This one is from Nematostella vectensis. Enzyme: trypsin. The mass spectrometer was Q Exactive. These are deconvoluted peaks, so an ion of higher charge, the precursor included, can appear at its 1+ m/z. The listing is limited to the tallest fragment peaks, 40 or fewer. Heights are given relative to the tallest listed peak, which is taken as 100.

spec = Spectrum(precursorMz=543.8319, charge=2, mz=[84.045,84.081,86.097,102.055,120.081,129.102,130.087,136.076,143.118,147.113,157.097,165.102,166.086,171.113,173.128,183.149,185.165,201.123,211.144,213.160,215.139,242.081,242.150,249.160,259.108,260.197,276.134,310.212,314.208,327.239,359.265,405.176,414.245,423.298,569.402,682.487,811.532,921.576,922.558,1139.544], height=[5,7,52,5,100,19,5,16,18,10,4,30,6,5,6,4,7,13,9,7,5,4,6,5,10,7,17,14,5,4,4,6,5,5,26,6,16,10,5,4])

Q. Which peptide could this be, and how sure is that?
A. FQEIPLVIK (0.99)

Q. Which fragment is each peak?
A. 147.113 y1; 260.197 y2; 359.265 y3; 569.402 y5; 682.487 y6; 811.532 y7; 276.134 b2; 405.176 b3; 129.102 y1-H2O; 130.087 y1-NH3; 921.576 y8-H2O; 922.558 y8-NH3; 259.108 b2-NH3; 183.149 int(IP-CO); 185.165 int(LV-CO); 211.144 int(IP); 213.160 int(LV); 310.212 int(PLV); 423.298 int(IPLV); 84.045 E-H2O immonium; 84.081 K-NH3 immonium; 86.097 L/I immonium; 102.055 E immonium; 120.081 F immonium

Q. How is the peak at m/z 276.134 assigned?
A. You are looking at b2 at m/z 276.134, which corresponds to the first 2 residues (FQ), charge 1+.

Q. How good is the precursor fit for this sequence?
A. The calculated m/z equals 543.8315; accordingly, the error equals +0.7 ppm.

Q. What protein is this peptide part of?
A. Eukaryotic translation initiation factor 3 subunit H (v1g168210, A7SA47), residues 178 to 186.

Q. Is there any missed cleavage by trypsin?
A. No.